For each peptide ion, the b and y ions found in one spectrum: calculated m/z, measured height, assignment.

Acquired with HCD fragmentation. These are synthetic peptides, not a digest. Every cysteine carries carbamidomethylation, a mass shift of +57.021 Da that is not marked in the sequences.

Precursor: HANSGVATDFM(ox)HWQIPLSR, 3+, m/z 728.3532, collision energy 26
175.119 250 y1
209.103 999 b2
472.288 874 y4
518.788 500 y8 2+
566.268 250 b6
585.372 250 y5
637.305 250 b7
665.840 250 y10 2+
713.430 375 y6
723.353 500 y11 2+
735.815 125 b13 2+
799.844 375 b14 2+
809.396 250 y13 2+
853.380 375 b9
856.386 375 b15 2+
887.441 250 y15 2+
899.510 375 y7
930.957 375 y16 2+
987.978 874 y17 2+
1023.497 375 y18 2+
1036.569 375 y8
1147.484 125 b11

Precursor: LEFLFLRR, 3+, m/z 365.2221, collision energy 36
175.119 999 y1
222.656 30 y3 2+
243.134 100 b2
296.190 170 y4 2+
331.220 20 y2
352.732 260 y5 2+
390.202 60 b3
426.266 390 y6 2+
444.304 40 y3
490.787 150 y7 2+
591.373 190 y4
704.457 80 y5

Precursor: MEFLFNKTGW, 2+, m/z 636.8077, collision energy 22
205.097 230 y1
261.090 999 b2
262.119 260 y2
363.166 70 y3
408.159 759 b3
433.232 20 y7 2+
491.261 130 y4
506.766 320 y8 2+
521.243 300 b4
534.763 10 b9 2+
571.287 50 y9 2+
605.304 430 y5
668.311 100 b5
752.373 889 y6
782.354 30 b6
865.457 360 y7
910.449 40 b7
1011.497 130 b8
1012.525 599 y8
1068.518 140 b9
1141.568 60 y9

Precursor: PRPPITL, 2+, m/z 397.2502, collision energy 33
132.102 559 y1
224.637 200 b4 2+
233.150 689 y2
254.161 999 b2
281.179 80 b5 2+
331.703 60 b6 2+
351.214 490 b3
443.286 30 y4
448.267 40 b4
540.339 210 y5
561.351 979 b5
662.398 250 b6
696.440 40 y6

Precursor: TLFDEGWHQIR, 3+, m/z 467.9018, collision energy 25
175.119 50 y1
215.139 160 b2
277.164 20 y4 2+
288.203 30 y2
398.714 40 y6 2+
416.262 50 y3
463.236 130 y7 2+
520.749 170 y8 2+
553.320 80 y4
594.283 999 y9 2+
650.825 80 y10 2+
739.400 30 y5
796.421 40 y6
925.464 20 y7
1040.491 20 y8

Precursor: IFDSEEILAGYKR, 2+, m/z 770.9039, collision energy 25
175.119 240 y1
261.160 320 b2
303.214 110 y2
376.187 330 b3
463.219 110 b4
466.277 100 y3
523.299 659 y4
583.314 549 y10 2+
592.261 140 b5
594.336 789 y5
640.828 799 y11 2+
707.420 889 y6
714.362 999 y12 2+
721.304 410 b6
820.504 549 y7
834.388 360 b7
947.472 120 b8
949.547 599 y8
1018.509 90 b9
1075.531 30 b10
1078.589 250 y9
1165.621 320 y10
1280.648 789 y11
1427.717 70 y12

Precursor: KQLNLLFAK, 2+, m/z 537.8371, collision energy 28
147.113 416 y1
218.150 458 y2
257.161 125 b2
353.218 42 y6 2+
365.218 416 y3
370.245 83 b3
464.784 125 b8 2+
473.790 42 y8 2+
478.302 208 y4
591.386 125 y5
597.372 166 b5
705.429 333 y6
710.456 291 b6
818.513 999 y7
857.524 250 b7
928.561 250 b8
946.572 916 y8

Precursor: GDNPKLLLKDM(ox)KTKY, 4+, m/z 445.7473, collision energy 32
173.056 457 b2
182.081 770 y1
256.627 36 b5 2+
287.099 96 b3
310.176 241 y2
343.681 710 y5 2+
384.151 48 b4
401.194 84 y6 2+
411.224 180 y3
465.242 337 y7 2+
466.279 84 y11 3+
498.630 999 y12 3+
512.246 96 b5
521.784 626 y8 2+
533.636 24 b14 3+
536.644 397 y13 3+
539.319 132 y4
547.814 301 b10 2+
574.987 241 y14 3+
578.326 421 y9 2+
625.330 265 b6
634.868 409 y10 2+
686.354 60 y5
698.915 144 y11 2+
738.414 120 b7
747.442 193 y12 2+
801.381 144 y6
851.499 48 b8
929.476 84 y7
1042.560 36 y8

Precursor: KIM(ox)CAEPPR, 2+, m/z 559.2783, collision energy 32
175.119 123 y1
242.186 108 b2
272.172 46 y2
369.224 999 y3
389.222 46 b3
438.689 184 y7 2+
495.231 61 y8 2+
498.267 154 y4
569.304 230 y5
620.289 31 b5
729.335 476 y6
749.332 277 b6
876.370 538 y7
989.454 230 y8

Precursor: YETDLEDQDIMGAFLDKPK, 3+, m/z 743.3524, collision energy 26
244.166 50 y2
293.113 390 b2
372.261 50 y3
394.161 50 b3
438.253 20 y8 2+
487.287 30 y4
503.773 40 y9 2+
509.188 40 b4
560.315 10 y10 2+
600.372 40 y5
622.272 20 b5
681.858 30 y12 2+
739.371 110 y13 2+
747.440 60 y6
751.314 20 b6
803.893 200 y14 2+
818.477 30 y7
860.435 160 y15 2+
875.499 150 y8
917.948 190 y16 2+
968.472 999 y17 2+
1006.539 140 y9
1032.993 130 y18 2+
1109.427 40 b9
1119.623 30 y10
1222.511 20 b10
1234.650 30 y11

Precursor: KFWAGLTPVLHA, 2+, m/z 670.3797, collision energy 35
227.114 999 y2
276.171 160 b2
340.198 220 y3
439.266 10 y4
462.250 80 b3
533.287 70 b4
536.319 280 y5
590.309 20 b5
625.856 20 b11 2+
637.367 70 y6
703.393 40 b6
750.451 20 y7
804.440 80 b7
807.472 110 y8
878.509 110 y9
1000.561 60 b9
1064.589 90 y10
1113.646 60 b10

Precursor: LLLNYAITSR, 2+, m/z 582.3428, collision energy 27
175.119 20 y1
227.175 869 b2
262.151 50 y2
340.259 120 b3
355.695 10 y6 2+
363.199 230 y3
412.717 20 y7 2+
454.302 70 b4
469.259 140 y8 2+
476.283 280 y4
525.801 50 y9 2+
547.320 599 y5
617.366 50 b5
688.403 30 b6
710.383 470 y6
801.487 10 b7
824.426 809 y7
937.510 999 y8
1050.594 80 y9

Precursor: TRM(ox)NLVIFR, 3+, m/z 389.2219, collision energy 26
175.119 160 y1
218.139 30 y3 2+
260.121 80 b4 2+
316.663 80 b5 2+
322.187 210 y2
405.191 40 b3
435.271 999 y3
519.234 549 b4
534.340 500 y4
632.318 290 b5
731.387 50 b6